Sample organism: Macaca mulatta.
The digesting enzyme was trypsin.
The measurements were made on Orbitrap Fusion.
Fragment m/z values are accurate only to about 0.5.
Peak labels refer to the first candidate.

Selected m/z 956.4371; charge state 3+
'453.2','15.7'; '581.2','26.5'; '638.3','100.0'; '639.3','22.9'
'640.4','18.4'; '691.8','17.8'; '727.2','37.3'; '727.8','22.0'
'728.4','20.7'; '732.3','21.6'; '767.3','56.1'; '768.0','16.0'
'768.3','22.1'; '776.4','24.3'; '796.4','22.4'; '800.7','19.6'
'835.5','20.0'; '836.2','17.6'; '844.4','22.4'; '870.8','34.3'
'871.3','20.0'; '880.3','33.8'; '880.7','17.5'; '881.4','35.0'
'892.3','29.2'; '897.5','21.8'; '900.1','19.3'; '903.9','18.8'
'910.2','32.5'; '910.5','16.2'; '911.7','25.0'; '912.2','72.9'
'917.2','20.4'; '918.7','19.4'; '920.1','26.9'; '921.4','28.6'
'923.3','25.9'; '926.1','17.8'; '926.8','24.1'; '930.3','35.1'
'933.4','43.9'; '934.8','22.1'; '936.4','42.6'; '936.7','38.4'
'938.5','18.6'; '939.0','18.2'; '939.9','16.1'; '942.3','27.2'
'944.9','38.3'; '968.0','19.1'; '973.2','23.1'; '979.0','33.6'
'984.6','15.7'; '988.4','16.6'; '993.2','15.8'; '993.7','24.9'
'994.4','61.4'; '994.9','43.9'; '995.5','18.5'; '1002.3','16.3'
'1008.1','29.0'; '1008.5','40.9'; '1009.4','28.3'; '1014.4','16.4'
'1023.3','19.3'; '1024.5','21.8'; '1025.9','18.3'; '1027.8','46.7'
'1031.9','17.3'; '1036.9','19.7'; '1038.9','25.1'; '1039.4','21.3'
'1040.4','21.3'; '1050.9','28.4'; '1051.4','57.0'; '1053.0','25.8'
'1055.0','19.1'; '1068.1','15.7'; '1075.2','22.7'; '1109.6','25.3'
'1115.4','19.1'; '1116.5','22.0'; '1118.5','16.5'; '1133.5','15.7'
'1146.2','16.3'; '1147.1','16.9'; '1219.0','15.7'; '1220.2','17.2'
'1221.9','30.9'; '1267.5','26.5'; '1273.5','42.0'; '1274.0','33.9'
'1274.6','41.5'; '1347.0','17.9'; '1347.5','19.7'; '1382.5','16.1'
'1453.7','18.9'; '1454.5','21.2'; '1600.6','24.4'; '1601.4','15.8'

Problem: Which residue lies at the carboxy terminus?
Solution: R = arginine.

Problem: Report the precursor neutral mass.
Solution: The neutral mass is 2866.289 Da, from (m/z − 1.00728) × 3.

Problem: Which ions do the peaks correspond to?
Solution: y5 at 638.3 | b16++ at 994.4 | b17++ at 1051.4 | y6 at 767.3 | y8-H2O at 933.4 | b21++ at 1273.5 | y9 at 1008.5 | b14++ at 930.3 | b13-H2O++ at 870.8 | y7 at 880.3 | b5 at 892.3 | a6 or b14-H2O++ at 921.4 | y9 iso1 at 1009.4 | y4 at 581.2 | y12 at 1267.5 | y10 at 1109.6 | b11 at 1600.6 | y5 iso1 at 639.3 | b12++ at 844.4 | b4 at 732.3 | b10 iso1 at 1454.5 | b12-H2O++ at 835.5 | b11++ at 800.7 | b18++ at 1115.4 | b10 at 1453.7 | b22++ at 1347.0 | y18++ at 988.4 | b9 at 1382.5 | y3 at 453.2

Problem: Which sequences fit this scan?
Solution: [TMTpro]-NQGQC[Carbamidomethyl]GSC[Carbamidomethyl]WAFSATGALEGQMFR - 0.99

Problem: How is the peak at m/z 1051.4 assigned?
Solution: m/z 1051.4 corresponds to b17++, i.e. the first 17 residues (NQGQCGSCWAFSATGAL), charge 2+.

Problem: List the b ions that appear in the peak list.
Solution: b4, b5, b9, b10, b11, b12, b14, b16, b17, b18, b21 and b22.